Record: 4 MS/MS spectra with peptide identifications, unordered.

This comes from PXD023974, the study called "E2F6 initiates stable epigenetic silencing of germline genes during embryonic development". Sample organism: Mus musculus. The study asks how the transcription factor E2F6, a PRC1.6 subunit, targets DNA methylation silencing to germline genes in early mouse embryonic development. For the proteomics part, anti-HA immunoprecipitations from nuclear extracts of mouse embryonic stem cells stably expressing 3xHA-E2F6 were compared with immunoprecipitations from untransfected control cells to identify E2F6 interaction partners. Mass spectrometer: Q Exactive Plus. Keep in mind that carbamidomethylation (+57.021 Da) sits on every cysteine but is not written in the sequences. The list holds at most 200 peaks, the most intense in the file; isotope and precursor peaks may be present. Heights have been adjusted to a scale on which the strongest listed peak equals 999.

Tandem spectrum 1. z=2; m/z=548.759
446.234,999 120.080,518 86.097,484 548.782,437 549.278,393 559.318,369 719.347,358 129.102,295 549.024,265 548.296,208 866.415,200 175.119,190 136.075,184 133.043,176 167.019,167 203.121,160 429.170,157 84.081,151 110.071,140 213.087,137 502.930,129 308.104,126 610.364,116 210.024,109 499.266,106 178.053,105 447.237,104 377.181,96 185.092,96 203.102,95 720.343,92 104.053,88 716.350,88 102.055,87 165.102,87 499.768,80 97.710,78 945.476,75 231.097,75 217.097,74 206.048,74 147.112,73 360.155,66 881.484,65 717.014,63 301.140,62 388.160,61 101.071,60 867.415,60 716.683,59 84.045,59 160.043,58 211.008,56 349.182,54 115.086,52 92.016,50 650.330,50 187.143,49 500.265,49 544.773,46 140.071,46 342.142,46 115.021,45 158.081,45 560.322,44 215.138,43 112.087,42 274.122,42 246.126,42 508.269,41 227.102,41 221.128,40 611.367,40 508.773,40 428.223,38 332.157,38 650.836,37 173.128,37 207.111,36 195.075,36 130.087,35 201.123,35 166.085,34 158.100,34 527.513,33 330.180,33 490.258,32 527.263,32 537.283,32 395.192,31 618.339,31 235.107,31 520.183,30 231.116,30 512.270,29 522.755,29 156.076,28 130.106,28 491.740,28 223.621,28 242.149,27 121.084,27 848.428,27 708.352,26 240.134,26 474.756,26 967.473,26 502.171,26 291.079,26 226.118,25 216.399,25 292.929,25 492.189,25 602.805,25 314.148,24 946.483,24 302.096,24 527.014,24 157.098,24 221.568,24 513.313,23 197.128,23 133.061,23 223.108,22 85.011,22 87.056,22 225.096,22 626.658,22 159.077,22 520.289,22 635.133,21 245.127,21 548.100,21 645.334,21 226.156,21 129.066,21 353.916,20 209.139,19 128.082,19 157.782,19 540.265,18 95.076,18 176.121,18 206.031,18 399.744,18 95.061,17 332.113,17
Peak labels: 175.119 (y1 +R), 349.182 (y3 +SS), 446.234 (y4 +P), 223.621 (y4++), 559.318 (y5 +L), 719.347 (y6 +C), 866.415 (y7 +F), 231.097 (b2 +ET), 245.127 (y2-NH3), 332.157 (y3-NH3), 428.223 (y4-H2O), 213.087 (b2-H2O), 360.155 (b3-H2O), 520.183 (b4-H2O), 102.055 (a1), 203.102 (a2), 157.098 (int PS-CO), 185.092 (int PS), 246.126 (int CL-CO), 274.122 (int CL), 308.104 (int FC), 84.045 (immonium E-H2O), 86.097 (immonium L/I), 112.087 (immonium R-NH3), 120.080 (immonium F), 133.043 (immonium C(cam)), 121.084 (immonium F isotope), 176.121 (y1 isotope), 447.237 (y4 isotope), 560.322 (y5 isotope), 720.343 (y6 isotope), 867.415 (y7 isotope)
Candidates, best first: {"ETFCLPSSR": "very strong"}
Formula: C46H73N13O16S | Species: Mus musculus | Precursor neutral mass: 1095.503 Da

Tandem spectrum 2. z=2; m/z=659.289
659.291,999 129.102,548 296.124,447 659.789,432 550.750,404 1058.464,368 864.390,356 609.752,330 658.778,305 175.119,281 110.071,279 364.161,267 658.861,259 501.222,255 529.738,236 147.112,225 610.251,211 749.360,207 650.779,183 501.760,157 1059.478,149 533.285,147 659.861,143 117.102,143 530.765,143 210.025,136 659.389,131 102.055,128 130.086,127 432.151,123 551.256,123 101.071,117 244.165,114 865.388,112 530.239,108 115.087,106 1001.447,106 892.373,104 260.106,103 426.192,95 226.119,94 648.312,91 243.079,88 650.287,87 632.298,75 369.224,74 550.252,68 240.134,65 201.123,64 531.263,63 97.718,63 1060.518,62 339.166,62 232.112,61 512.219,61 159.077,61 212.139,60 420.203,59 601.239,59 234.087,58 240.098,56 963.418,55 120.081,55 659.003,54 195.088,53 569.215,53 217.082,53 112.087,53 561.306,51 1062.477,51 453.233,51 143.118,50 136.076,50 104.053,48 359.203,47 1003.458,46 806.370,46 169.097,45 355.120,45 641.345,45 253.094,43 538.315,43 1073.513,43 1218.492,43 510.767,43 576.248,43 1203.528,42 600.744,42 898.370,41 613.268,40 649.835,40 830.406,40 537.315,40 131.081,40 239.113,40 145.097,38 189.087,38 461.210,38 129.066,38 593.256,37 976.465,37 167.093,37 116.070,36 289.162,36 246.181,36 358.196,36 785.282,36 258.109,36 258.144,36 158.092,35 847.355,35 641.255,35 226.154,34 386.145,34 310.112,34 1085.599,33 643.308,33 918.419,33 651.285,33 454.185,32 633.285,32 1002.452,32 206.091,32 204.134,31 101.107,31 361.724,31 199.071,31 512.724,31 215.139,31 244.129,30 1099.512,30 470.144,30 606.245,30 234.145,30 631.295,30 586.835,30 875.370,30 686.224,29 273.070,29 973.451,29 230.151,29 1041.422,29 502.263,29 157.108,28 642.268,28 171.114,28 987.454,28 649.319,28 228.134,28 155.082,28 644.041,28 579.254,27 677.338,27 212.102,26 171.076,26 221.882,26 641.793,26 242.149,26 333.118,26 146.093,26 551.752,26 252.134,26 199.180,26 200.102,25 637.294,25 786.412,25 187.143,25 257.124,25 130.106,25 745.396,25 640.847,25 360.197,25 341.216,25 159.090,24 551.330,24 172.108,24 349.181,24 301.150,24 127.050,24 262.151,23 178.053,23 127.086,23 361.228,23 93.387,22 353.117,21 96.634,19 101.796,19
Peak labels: 175.119 (y1 +R), 289.162 (y2 +N), 420.203 (y3 +M), 533.285 (y4 +I), 648.312 (y5 +D), 749.360 (y6 +T), 864.390 (y7 +D), 1001.447 (y8 +H), 501.222 (y8++), 1058.464 (y9 +G), 529.738 (y9++), 1218.492 (y10 +C), 609.752 (y10++), 260.106 (b2 +VC), 454.185 (b4 +GH), 569.215 (b5 +D), 785.282 (b7 +TD), 898.370 (b8 +I), 157.108 (y1-H2O), 158.092 (y1-NH3), 847.355 (y7-NH3), 600.744 (y10-H2O++), 601.239 (y10-NH3++), 232.112 (a2), 426.192 (a4), 650.287 (parent-H2O++), 650.779 (parent-NH3++), 659.291 (parent++), 310.112 (int GHD), 355.120 (int CGH), 461.210 (int TDIM), 470.144 (int CGHD), 104.053 (immonium M), 110.071 (immonium H), 112.087 (immonium R-NH3), 530.239 (y9++ isotope), 610.251 (y10++ isotope), 649.319 (y5 isotope), 651.285 (parent-NH3++ isotope), 659.789 (parent++ isotope), 865.388 (y7 isotope), 1002.452 (y8 isotope), 1059.478 (y9 isotope)
Candidates, best first: {"VCGHDTDIMNR": "very strong"}
Formula: C51H84N18O19S2 | Species: Mus musculus | Precursor neutral mass: 1316.563 Da

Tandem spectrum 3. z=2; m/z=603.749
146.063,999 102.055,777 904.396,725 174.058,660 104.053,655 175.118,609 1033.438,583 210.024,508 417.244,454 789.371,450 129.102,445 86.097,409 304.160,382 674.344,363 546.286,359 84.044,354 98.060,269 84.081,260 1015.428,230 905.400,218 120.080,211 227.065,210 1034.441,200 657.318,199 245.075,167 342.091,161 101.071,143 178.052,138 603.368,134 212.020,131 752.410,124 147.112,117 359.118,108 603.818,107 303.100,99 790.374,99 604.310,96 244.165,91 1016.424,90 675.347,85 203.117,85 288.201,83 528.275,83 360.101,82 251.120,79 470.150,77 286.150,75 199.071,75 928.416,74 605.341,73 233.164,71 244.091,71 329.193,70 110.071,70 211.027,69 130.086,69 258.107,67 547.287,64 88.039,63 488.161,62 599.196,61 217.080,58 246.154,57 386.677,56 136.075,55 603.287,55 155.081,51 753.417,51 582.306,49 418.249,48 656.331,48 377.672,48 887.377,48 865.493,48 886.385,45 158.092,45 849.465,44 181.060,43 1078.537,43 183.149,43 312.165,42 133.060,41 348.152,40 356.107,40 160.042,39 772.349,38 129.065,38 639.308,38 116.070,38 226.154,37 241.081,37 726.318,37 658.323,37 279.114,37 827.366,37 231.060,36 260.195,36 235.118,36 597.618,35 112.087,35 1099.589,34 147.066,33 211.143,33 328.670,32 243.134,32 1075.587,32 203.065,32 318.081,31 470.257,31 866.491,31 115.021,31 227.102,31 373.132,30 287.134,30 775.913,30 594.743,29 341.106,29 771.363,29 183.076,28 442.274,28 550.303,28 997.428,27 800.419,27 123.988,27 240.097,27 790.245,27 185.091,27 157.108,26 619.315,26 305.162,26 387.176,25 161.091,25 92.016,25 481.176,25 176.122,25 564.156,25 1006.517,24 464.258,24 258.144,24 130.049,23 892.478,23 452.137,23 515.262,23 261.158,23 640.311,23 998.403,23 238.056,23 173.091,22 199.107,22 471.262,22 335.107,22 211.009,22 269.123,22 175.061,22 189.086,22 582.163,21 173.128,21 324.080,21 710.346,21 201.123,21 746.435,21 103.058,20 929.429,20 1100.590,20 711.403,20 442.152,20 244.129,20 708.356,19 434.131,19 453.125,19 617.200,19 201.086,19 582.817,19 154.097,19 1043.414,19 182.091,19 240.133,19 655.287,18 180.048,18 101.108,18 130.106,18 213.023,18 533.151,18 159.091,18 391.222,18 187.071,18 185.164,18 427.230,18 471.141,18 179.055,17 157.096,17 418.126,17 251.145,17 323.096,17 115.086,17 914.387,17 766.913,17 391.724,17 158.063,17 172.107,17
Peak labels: 175.118 (y1 +R), 304.160 (y2 +E), 417.244 (y3 +L), 546.286 (y4 +E), 674.344 (y5 +Q), 789.371 (y6 +D), 904.396 (y7 +D), 1033.438 (y8 +E), 174.058 (b1 +[Acetyl]-M), 303.100 (b2 +E), 418.126 (b3 +D), 533.151 (b4 +D), 790.245 (b6 +QE), 157.108 (y1-H2O), 158.092 (y1-NH3), 286.150 (y2-H2O), 287.134 (y2-NH3), 528.275 (y4-H2O), 656.331 (y5-H2O), 657.318 (y5-NH3), 328.670 (y5-H2O++), 771.363 (y6-H2O), 772.349 (y6-NH3), 386.677 (y6-NH3++), 886.385 (y7-H2O), 887.377 (y7-NH3), 1015.428 (y8-H2O), 146.063 (a1), 594.743 (parent-H2O++), 203.065 (int DD-CO), 217.080 (int ED-CO), 227.065 (int ED-H2O), 231.060 (int DD), 240.097 (int QE-H2O), 243.134 (int EL), 244.091 (int DQ), 245.075 (int ED), 258.107 (int QE), 342.091 (int EDD-H2O), 359.118 (int DDQ), 360.101 (int EDD), 373.132 (int DQE), 488.161 (int EDDQ), 84.044 (immonium E-H2O), 86.097 (immonium L/I), 88.039 (immonium D), 101.071 (immonium Q), 102.055 (immonium E), 104.053 (immonium M), 112.087 (immonium R-NH3), 103.058 (immonium E isotope), 147.066 (a1 isotope), 175.061 (b1 isotope), 176.122 (y1 isotope), 305.162 (y2 isotope), 387.176 (y6-NH3++ isotope), 418.249 (y3 isotope), 547.287 (y4 isotope), 658.323 (y5-NH3 isotope), 675.347 (y5 isotope), 790.374 (y6 isotope), 905.400 (y7 isotope), 1016.424 (y8-H2O isotope), 1034.441 (y8 isotope)
Candidates, best first: {"[Acetyl]-MEDDQELER": "very strong"}
Formula: C47H75N13O22S | Species: Mus musculus | Precursor neutral mass: 1205.483 Da

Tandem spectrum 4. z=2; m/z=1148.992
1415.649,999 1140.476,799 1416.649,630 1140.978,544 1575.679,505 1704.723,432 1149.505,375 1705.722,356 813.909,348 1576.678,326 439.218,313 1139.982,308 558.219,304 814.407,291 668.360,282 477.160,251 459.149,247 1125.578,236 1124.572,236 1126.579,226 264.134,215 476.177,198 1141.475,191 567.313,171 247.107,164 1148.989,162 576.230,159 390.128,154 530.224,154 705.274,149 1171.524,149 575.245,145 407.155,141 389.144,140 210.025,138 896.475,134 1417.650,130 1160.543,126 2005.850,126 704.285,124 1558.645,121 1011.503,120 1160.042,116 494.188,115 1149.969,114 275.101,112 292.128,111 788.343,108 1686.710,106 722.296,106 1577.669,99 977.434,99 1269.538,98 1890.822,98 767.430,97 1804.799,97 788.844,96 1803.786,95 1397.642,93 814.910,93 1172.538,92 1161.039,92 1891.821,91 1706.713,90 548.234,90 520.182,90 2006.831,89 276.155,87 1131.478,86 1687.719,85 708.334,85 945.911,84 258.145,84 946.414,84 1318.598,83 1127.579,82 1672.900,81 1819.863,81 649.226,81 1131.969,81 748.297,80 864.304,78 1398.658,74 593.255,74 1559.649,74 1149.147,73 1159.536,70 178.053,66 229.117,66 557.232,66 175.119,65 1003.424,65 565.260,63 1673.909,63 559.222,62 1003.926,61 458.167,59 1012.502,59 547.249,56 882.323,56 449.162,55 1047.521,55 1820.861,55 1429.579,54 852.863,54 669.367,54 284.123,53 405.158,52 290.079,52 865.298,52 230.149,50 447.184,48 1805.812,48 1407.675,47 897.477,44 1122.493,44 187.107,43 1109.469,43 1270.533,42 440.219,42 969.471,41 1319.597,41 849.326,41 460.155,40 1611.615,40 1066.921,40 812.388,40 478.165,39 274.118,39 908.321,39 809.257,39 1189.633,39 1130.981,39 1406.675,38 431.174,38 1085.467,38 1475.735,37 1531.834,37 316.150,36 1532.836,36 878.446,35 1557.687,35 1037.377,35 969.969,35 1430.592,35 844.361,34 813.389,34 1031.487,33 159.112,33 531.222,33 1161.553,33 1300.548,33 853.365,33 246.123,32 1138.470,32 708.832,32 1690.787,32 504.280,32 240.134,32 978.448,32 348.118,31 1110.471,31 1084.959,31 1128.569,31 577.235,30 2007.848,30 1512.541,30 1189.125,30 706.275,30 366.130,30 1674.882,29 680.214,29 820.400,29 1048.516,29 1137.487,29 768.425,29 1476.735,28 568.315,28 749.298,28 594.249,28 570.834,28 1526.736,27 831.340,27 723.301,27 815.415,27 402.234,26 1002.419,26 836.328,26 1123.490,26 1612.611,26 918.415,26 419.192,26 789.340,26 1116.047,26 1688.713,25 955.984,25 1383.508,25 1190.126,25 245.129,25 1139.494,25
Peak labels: 276.155 (y2 +EK), 439.218 (y3 +Y), 567.313 (y4 +K), 668.360 (y5 +T), 767.430 (y6 +V), 896.475 (y7 +E), 1011.503 (y8 +D), 1171.524 (y9 +C), 1318.598 (y10 +F), 1415.649 (y11 +P), 708.334 (y11++), 1575.679 (y12 +C), 788.343 (y12++), 1704.723 (y13 +E), 852.863 (y13++), 1803.786 (y14 +V), 1890.822 (y15 +S), 945.911 (y15++), 2005.850 (y16 +D), 1003.424 (y16++), 1084.959 (y17++ +Y), 292.128 (b2 +QY), 407.155 (b3 +D), 494.188 (b4 +S), 593.255 (b5 +V), 722.296 (b6 +E), 882.323 (b7 +C), 258.145 (y2-H2O), 1397.642 (y11-H2O), 1558.645 (y12-NH3), 1686.710 (y13-H2O), 274.118 (b2-H2O), 275.101 (b2-NH3), 389.144 (b3-H2O), 390.128 (b3-NH3), 476.177 (b4-H2O), 477.160 (b4-NH3), 575.245 (b5-H2O), 576.230 (b5-NH3), 704.285 (b6-H2O), 705.274 (b6-NH3), 1383.508 (b11-H2O), 1512.541 (b12-H2O), 1611.615 (b13-H2O), 1002.419 (b16-H2O++), 1066.921 (b17-H2O++), 264.134 (a2), 565.260 (a5), 1139.982 (parent-H2O++), 1140.476 (parent-NH3++), 1148.989 (parent++), 159.112 (int SV-CO), 187.107 (int SV), 229.117 (int VE), 230.149 (int TK), 245.129 (int PF), 290.079 (int EC), 316.150 (int SVE), 348.118 (int YDS-H2O), 366.130 (int YDS), 405.158 (int CPF), 431.174 (int DSVE), 520.182 (int PFCD), 649.226 (int PFCDE), 748.297 (int PFCDEV), 440.219 (y3 isotope), 478.165 (b4-NH3 isotope), 568.315 (y4 isotope), 577.235 (b5-NH3 isotope), 594.249 (b5 isotope), 669.367 (y5 isotope), 706.275 (b6-NH3 isotope), 708.832 (y11++ isotope), 723.301 (b6 isotope), 749.298 (int PFCDEV isotope), 768.425 (y6 isotope), 788.844 (y12++ isotope), 789.340 (y12++ 2nd isotope), 853.365 (y13++ isotope), 897.477 (y7 isotope), 946.414 (y15++ isotope), 1003.926 (y16++ isotope), 1012.502 (y8 isotope), 1085.467 (y17++ isotope), 1140.978 (parent-NH3++ isotope), 1141.475 (parent-NH3++ 2nd isotope), 1149.505 (parent++ isotope), 1172.538 (y9 isotope), 1319.597 (y10 isotope), 1398.658 (y11-H2O isotope), 1416.649 (y11 isotope), 1417.650 (y11 2nd isotope), 1559.649 (y12-NH3 isotope), 1576.678 (y12 isotope), 1577.669 (y12 2nd isotope), 1612.611 (b13-H2O isotope), 1687.719 (y13-H2O isotope), 1688.713 (y13-H2O 2nd isotope), 1705.722 (y13 isotope), 1706.713 (y13 2nd isotope), 1804.799 (y14 isotope), 1805.812 (y14 2nd isotope), 1891.821 (y15 isotope), 2006.831 (y16 isotope), 2007.848 (y16 2nd isotope)
Candidates, best first: {"QYDSVECPFCDEVTKYEK": "very strong"}
Formula: C99H145N23O36S2 | Species: Mus musculus | Precursor neutral mass: 2295.969 Da